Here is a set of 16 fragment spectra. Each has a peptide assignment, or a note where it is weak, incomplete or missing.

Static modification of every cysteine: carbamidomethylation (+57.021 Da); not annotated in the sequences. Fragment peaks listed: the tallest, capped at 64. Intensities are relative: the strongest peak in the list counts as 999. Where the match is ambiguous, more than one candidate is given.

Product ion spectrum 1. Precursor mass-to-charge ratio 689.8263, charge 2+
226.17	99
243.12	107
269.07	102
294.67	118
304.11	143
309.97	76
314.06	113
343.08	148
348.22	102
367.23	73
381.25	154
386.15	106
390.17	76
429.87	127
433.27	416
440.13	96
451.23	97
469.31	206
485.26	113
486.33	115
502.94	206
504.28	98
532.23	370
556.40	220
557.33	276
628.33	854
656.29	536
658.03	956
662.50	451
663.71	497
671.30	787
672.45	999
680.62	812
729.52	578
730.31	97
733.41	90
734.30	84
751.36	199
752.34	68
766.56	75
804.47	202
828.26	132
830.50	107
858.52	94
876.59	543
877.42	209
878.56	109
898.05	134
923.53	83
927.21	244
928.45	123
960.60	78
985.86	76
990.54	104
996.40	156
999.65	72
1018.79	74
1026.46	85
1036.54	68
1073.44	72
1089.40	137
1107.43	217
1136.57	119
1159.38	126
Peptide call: NQM(ox)LM(ox)TPTSAPR
Estimated confidence: near certain, 99%
Calculated monoisotopic mass: 1377.6381 Da; Explained intensity: 32%; Species: Homo sapiens; Observed mass: 1377.638 Da; Order not fixed by the main ion series: N1-Q2, P7-S9, P11-R12
Identified fragments: 343.08 is y3, 628.33 is y6, 729.52 is y7, 876.59 is y8, 1136.57 is y10, 243.12 is b2, 390.17 is b3, 751.36 is b6, 1036.54 is b9, 1107.43 is b10, 226.17 is b2-17, 485.26 is b4-18, 733.41 is b6-18, 1089.40 is b10-18, 486.33 is b4-17 or y9-18(2+), 680.62 is p-18(2+), 752.34 is b6 iso1, 877.42 is y8 iso1

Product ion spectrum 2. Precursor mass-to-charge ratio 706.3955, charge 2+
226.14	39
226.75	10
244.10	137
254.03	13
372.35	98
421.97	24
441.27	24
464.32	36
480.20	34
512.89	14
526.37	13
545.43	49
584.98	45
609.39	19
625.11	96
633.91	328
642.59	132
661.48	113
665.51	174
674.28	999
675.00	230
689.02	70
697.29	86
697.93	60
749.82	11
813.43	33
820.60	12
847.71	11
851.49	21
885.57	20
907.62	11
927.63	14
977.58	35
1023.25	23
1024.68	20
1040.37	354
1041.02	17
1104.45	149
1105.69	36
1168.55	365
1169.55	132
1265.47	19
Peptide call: M(ox)NGQNRPLIKPK
Estimated confidence: very likely, 90%
Calculated monoisotopic mass: 1410.7766 Da; Explained intensity: 32%; Observed mass: 1410.776 Da; Order not fixed by the main ion series: M1-N5, R6-L8, P11-K12
Identified fragments: 372.35 is y3, 851.49 is y7, 464.32 is b8(2+), 1040.37 is b9, 1168.55 is b10, 584.98 is b10(2+), 226.14 is y2-18, 1023.25 is b9-17, 244.10 is y2 or b2-18, 697.29 is p-18(2+), 1169.55 is b10 iso1

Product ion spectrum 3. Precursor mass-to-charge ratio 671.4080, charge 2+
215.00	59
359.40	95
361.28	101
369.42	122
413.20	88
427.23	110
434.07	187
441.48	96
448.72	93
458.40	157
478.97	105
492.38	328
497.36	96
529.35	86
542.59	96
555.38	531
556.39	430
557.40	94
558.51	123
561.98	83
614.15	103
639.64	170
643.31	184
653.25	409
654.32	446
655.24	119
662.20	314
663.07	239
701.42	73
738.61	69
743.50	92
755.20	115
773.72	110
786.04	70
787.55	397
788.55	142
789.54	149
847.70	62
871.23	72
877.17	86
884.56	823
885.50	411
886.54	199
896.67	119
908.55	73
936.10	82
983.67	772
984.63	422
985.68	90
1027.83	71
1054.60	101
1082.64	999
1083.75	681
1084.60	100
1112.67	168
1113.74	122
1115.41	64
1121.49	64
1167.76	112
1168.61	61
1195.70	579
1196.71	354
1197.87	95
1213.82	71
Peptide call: RLAVDLSEVVIK
Estimated confidence: very likely, 95%
Calculated monoisotopic mass: 1340.8028 Da; Explained intensity: 55%; Species: Homo sapiens; Observed mass: 1340.801 Da; Order not fixed by the main ion series: R1-D5, L6-E8
Identified fragments: 359.40 is y3, 458.40 is y4, 787.55 is y7, 555.38 is b5, 884.56 is b8, 983.67 is b9, 1082.64 is b10, 1195.70 is b11, 738.61 is b7-17, 492.38 is b9(2+) or y9-18(2+), 1167.76 is y11-18 or a11, 662.20 is p-18(2+), 788.55 is y7 iso1, 885.50 is b8 iso1, 984.63 is b9 iso1, 1083.75 is b10 iso1, 1196.71 is b11 iso1

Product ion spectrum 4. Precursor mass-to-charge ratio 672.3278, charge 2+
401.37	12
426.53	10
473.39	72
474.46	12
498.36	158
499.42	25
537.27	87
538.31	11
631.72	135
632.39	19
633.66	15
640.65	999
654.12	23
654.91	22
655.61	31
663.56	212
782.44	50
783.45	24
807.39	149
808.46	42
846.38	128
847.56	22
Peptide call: IIRDHGDM(ox)TNR
Estimated confidence: toss-up, 60%
Observed mass: 1342.641 Da
Identified fragments: 537.27 is y4, 846.38 is y7, 498.36 is b4, 807.39 is b7, 663.56 is p-18(2+), 499.42 is b4 iso1, 538.31 is y4 iso1, 808.46 is b7 iso1, 847.56 is y7 iso1

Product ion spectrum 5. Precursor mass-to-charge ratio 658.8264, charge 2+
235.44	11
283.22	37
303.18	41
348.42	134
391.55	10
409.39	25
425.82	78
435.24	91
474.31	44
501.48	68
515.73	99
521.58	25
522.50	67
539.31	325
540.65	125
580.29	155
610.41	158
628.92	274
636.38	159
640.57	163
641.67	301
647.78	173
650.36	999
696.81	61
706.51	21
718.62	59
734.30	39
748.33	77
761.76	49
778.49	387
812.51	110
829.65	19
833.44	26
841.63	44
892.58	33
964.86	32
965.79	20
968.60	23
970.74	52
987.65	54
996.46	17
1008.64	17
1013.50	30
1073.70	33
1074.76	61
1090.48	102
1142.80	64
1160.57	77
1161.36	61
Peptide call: RSFNGTDNHIR
Estimated confidence: near certain, 99%
Calculated monoisotopic mass: 1315.6381 Da; Explained intensity: 25%; Species: Homo sapiens; Observed mass: 1315.638 Da; Order not fixed by the main ion series: F3-N4, G5-D7, I10-R11
Identified fragments: 539.31 is y4, 812.51 is y7, 1073.70 is y9, 1160.57 is y10, 778.49 is b7, 892.58 is b8, 515.73 is b9(2+), 522.50 is y4-17, 636.38 is y5-18

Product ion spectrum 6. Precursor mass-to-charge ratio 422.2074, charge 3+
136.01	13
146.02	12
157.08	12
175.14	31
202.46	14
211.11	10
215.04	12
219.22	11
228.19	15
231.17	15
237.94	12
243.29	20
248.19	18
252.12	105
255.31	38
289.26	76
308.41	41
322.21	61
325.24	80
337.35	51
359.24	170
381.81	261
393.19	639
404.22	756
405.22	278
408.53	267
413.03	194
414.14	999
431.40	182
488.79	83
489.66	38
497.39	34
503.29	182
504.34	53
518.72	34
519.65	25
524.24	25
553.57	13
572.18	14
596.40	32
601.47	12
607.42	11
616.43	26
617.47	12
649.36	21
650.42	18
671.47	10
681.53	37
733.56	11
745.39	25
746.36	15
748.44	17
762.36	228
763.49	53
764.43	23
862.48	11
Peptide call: YHGYQLVDGGR
Estimated confidence: near certain, 99%
Calculated monoisotopic mass: 1263.5996 Da; Explained intensity: 46%; Species: Homo sapiens; Observed mass: 1263.600 Da; Order not fixed by the main ion series: Y1-Q5
Identified fragments: 175.14 is y1, 289.26 is y3, 404.22 is y4, 503.29 is y5, 252.12 is y5(2+), 616.43 is y6, 649.36 is b5, 325.24 is b5(2+), 762.36 is b6, 381.81 is b6(2+), 431.40 is b7(2+), 488.79 is b8(2+), 243.29 is y5-18(2+), 745.39 is b6-17, 405.22 is y4 iso1, 504.34 is y5 iso1, 617.47 is y6 iso1, 746.36 is b6-17 iso1, 763.49 is b6 iso1

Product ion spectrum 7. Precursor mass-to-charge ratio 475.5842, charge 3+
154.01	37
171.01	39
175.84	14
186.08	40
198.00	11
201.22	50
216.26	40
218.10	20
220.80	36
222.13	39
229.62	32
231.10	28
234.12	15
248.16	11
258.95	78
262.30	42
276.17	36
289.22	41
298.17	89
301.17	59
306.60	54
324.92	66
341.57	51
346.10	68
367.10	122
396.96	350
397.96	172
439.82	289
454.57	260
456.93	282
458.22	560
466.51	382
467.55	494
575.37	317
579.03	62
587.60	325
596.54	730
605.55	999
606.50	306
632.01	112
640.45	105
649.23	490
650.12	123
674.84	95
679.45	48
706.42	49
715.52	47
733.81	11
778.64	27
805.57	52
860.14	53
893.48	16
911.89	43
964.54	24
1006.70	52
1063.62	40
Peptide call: KSKNSFLQSEEK
Estimated confidence: near certain, 98%
Calculated monoisotopic mass: 1423.7307 Da; Explained intensity: 48%; Species: Homo sapiens; Observed mass: 1423.731 Da; Order not fixed by the main ion series: K3-N4, S5-F6, S9-E10, E11-K12
Identified fragments: 276.17 is y2, 367.10 is y6(2+), 605.55 is y10(2+), 649.23 is y11(2+), 216.26 is b2, 458.22 is b4, 229.62 is b4(2+), 805.57 is b7, 467.55 is b8(2+), 575.37 is b10(2+), 596.54 is y10-18(2+)

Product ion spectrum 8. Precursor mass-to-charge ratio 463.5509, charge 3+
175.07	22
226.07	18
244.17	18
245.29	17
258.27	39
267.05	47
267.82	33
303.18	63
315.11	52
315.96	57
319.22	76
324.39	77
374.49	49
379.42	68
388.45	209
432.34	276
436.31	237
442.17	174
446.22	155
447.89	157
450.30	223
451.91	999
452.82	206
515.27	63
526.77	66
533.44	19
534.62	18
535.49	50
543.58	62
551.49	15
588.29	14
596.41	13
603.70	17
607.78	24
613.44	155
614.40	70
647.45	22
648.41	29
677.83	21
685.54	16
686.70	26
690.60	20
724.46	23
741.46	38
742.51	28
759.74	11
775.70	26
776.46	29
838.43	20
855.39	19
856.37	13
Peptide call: (pyro)-QAHLTNQYM(ox)QR
Estimated confidence: near certain, 99%
Calculated monoisotopic mass: 1387.6303 Da; Explained intensity: 21%; Species: Homo sapiens; Observed mass: 1387.631 Da; Order not fixed by the main ion series: Q1-N6, M9-Q10
Identified fragments: 175.07 is y1, 450.30 is y3, 613.44 is y4, 741.46 is y5, 648.41 is b6, 776.46 is b7, 607.78 is b10(2+), 432.34 is y3-18, 614.40 is y4 iso1

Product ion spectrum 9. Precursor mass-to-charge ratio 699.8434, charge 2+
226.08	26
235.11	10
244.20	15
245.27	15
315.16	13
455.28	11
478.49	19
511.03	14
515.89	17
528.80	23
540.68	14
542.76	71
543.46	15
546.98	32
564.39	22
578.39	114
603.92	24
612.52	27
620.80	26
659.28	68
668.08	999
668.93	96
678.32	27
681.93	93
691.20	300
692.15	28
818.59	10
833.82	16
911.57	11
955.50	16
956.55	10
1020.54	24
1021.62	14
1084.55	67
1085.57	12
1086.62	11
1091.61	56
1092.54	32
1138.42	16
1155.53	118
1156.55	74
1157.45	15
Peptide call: ASRPSAM(ox)THEAPK
Estimated confidence: near certain, 99%
Calculated monoisotopic mass: 1397.6721 Da; Explained intensity: 27%; Species: Homo sapiens; Observed mass: 1397.672 Da; Order not fixed by the main ion series: A1-S2, R3-H9, E10-A11, P12-K13
Identified fragments: 244.20 is y2, 620.80 is y11(2+), 955.50 is b9, 1155.53 is b11, 578.39 is b11(2+), 226.08 is y2-18, 564.39 is y5-17, 691.20 is p-18(2+), 956.55 is b9 iso1, 1156.55 is b11 iso1

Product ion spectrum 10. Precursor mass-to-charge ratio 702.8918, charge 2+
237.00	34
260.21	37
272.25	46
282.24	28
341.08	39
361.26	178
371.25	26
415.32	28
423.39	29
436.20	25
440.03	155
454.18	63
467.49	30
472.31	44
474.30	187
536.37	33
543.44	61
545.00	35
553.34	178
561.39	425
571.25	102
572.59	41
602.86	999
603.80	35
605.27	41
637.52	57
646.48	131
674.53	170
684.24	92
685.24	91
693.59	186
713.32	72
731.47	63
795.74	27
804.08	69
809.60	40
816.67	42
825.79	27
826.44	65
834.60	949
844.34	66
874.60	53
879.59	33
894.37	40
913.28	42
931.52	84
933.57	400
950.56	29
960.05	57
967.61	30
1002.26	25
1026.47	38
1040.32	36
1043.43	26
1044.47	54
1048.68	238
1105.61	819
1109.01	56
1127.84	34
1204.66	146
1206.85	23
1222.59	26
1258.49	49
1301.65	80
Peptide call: LSVGDVCISLTLK
Estimated confidence: near certain, 99%
Calculated monoisotopic mass: 1403.7694 Da; Explained intensity: 78%; Species: Homo sapiens; Observed mass: 1403.769 Da; Order not fixed by the main ion series: L12-K13
Identified fragments: 260.21 is y2, 361.26 is y3, 474.30 is y4, 561.39 is y5, 674.53 is y6, 834.60 is y7, 933.57 is y8, 467.49 is y8(2+), 1048.68 is y9, 1105.61 is y10, 1204.66 is y11, 602.86 is y11(2+), 646.48 is y12(2+), 472.31 is b5, 571.25 is b6, 731.47 is b7, 844.34 is b8, 931.52 is b9, 1044.47 is b10, 282.24 is b3-18, 454.18 is b5-18, 713.32 is b7-18, 826.44 is b8-18, 1026.47 is b10-18, 272.25 is a3, 553.34 is b6-18 or y10(2+), 693.59 is p-18(2+)

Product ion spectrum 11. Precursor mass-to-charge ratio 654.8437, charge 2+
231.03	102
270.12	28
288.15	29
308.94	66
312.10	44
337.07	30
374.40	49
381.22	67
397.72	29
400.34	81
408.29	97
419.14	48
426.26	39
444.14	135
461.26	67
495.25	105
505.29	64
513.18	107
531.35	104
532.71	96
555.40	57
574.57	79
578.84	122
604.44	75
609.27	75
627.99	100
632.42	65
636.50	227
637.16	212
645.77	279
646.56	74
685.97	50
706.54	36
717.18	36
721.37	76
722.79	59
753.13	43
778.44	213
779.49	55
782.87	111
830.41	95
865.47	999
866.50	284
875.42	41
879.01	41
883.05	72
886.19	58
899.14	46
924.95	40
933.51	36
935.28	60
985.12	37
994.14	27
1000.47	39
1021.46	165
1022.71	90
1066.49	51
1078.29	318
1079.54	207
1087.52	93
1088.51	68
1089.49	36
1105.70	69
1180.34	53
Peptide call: TEGGVSGFISGLGK
Estimated confidence: near certain, 99%
Calculated monoisotopic mass: 1307.6721 Da; Explained intensity: 47%; Species: Homo sapiens; Observed mass: 1307.673 Da; Order not fixed by the main ion series: G4-V5, F8-I9, G11-K14
Identified fragments: 461.26 is y5, 721.37 is y7, 778.44 is y8, 865.47 is y9, 1021.46 is y11, 604.44 is y13(2+), 231.03 is b2, 288.15 is b3, 444.14 is b5, 935.28 is b10, 270.12 is b3-18, 426.26 is b5-18, 513.18 is b6-18, 717.18 is b8-18, 830.41 is b9-18, 1087.52 is b12-18, 645.77 is p-18(2+), 779.49 is y8 iso1, 866.50 is y9 iso1, 1088.51 is b12-18 iso1

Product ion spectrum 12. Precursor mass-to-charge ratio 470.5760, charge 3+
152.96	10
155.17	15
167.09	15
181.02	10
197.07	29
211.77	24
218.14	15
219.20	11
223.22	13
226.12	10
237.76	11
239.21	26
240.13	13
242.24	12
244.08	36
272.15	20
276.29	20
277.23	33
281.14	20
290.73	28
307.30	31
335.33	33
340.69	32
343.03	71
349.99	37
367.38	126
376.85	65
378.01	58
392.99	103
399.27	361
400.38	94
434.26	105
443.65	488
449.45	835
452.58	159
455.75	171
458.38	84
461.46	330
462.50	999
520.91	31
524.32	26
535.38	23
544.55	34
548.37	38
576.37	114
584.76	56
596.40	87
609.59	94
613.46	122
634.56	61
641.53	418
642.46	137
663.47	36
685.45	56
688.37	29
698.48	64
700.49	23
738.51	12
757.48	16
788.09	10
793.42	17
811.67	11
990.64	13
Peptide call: KLQQDVM(ox)EM(ox)KK
Estimated confidence: near certain, 99%
Calculated monoisotopic mass: 1408.7054 Da; Explained intensity: 21%; Species: Homo sapiens; Observed mass: 1408.706 Da; Order not fixed by the main ion series: Q4-D5, M9-K11
Identified fragments: 211.77 is y3(2+), 276.29 is y4(2+), 698.48 is y5, 349.99 is y5(2+), 399.27 is y6(2+), 520.91 is y8(2+), 584.76 is y9(2+), 641.53 is y10(2+), 613.46 is b5, 307.30 is b5(2+), 596.40 is b5-17

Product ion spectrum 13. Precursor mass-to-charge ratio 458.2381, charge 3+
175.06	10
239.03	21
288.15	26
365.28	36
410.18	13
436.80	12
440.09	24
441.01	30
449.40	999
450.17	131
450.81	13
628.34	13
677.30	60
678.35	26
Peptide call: KSIFYEEELSK
Estimated confidence: long shot, 35%
Observed mass: 1371.692 Da
Identified fragments: 449.40 is y7(2+) or b7(2+)

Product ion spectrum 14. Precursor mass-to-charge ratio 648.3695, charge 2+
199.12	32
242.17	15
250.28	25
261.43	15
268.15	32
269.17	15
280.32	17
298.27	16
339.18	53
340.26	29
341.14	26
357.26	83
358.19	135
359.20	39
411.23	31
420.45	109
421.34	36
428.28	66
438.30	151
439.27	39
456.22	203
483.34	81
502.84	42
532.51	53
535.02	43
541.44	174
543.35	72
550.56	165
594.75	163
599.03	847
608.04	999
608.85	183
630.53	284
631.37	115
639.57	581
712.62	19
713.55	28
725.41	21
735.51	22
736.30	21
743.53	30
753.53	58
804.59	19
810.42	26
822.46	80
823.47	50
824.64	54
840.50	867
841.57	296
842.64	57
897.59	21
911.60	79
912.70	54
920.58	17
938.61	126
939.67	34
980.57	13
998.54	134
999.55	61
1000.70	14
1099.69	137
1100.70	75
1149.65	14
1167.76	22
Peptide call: VPTSAPSLGKPNK
Estimated confidence: near certain, 99%
Calculated monoisotopic mass: 1294.7245 Da; Explained intensity: 63%; Species: Homo sapiens; Observed mass: 1294.724 Da; Order not fixed by the main ion series: S7-L8, P11-N12
Identified fragments: 358.19 is y3, 543.35 is y5, 743.53 is y7, 840.50 is y8, 911.60 is y9, 998.54 is y10, 1099.69 is y11, 550.56 is y11(2+), 599.03 is y12(2+), 456.22 is b5, 753.53 is b8, 810.42 is b9, 938.61 is b10, 1149.65 is b12, 822.46 is y8-18, 980.57 is y10-18, 541.44 is y11-18(2+), 438.30 is b5-18, 735.51 is b8-18, 920.58 is b10-18, 357.26 is a4, 428.28 is a5, 639.57 is p-18(2+), 359.20 is y3 iso1, 841.57 is y8 iso1, 912.70 is y9 iso1, 939.67 is b10 iso1, 999.55 is y10 iso1, 1100.70 is y11 iso1

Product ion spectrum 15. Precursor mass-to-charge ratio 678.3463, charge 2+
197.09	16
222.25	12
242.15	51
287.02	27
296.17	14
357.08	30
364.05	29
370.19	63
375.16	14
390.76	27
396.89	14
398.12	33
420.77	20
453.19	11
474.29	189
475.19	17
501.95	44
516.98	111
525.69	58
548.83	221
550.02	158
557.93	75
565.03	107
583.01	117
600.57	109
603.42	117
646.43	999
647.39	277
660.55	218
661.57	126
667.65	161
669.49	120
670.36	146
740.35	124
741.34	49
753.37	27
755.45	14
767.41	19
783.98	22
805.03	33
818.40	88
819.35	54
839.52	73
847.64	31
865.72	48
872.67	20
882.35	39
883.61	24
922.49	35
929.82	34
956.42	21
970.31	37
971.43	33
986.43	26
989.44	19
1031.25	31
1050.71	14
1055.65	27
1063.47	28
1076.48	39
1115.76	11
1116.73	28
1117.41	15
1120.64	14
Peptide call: LKQM(ox)VHEGNQR
Estimated confidence: near certain, 99%
Calculated monoisotopic mass: 1354.6776 Da; Explained intensity: 28%; Observed mass: 1354.678 Da; Order not fixed by the main ion series: L1-K2, G8-R11
Identified fragments: 474.29 is y4, 603.42 is y5, 740.35 is y6, 839.52 is y7, 986.43 is y8, 557.93 is y9(2+), 242.15 is b2, 370.19 is b3, 516.98 is b4, 753.37 is b6, 882.35 is b7, 548.83 is y9-18(2+), 922.49 is b8-17, 669.49 is p-18(2+), 475.19 is y4 iso1, 741.34 is y6 iso1

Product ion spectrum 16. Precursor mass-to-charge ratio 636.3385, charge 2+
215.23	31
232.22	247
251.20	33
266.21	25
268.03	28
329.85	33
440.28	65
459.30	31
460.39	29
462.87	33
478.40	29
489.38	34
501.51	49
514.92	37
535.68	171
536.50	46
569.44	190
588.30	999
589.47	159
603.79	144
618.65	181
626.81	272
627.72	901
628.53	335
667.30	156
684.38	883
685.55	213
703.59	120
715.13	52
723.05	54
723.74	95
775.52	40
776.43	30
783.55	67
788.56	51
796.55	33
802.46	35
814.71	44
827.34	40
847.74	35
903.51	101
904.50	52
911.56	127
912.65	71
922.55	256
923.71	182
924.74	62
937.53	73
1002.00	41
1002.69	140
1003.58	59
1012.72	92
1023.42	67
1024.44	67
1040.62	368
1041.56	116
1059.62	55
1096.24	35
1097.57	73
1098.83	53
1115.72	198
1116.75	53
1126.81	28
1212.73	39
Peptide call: RGLLEDVQEGR
Estimated confidence: near certain, 99%
Calculated monoisotopic mass: 1270.6630 Da; Explained intensity: 59%; Species: Homo sapiens; Observed mass: 1270.662 Da; Order not fixed by the main ion series: G2-L4, G10-R11
Identified fragments: 232.22 is y2, 489.38 is y4, 588.30 is y5, 703.59 is y6, 1115.72 is y10, 440.28 is b4, 569.44 is b5, 684.38 is b6, 783.55 is b7, 911.56 is b8, 1040.62 is b9, 215.23 is y2-17, 667.30 is b6-17, 627.72 is p-18(2+), 589.47 is y5 iso1, 685.55 is b6 iso1, 912.65 is b8 iso1, 1041.56 is b9 iso1, 1116.75 is y10 iso1

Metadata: Biological source: Homo sapiens. CHAPS lysis, anti-NRBP1/2 or IgG immunoprecipitation on Protein G Dynabeads, 4–12% Bis-Tris gel, in-gel trypsin digestion; nanoLC C18 on LTQ Orbitrap XL (TOP5) or Orbitrap Elite (TOP25), data-dependent acquisition. Digestion was done with trypsin. Expect fragment mass errors of up to 0.5 m/z.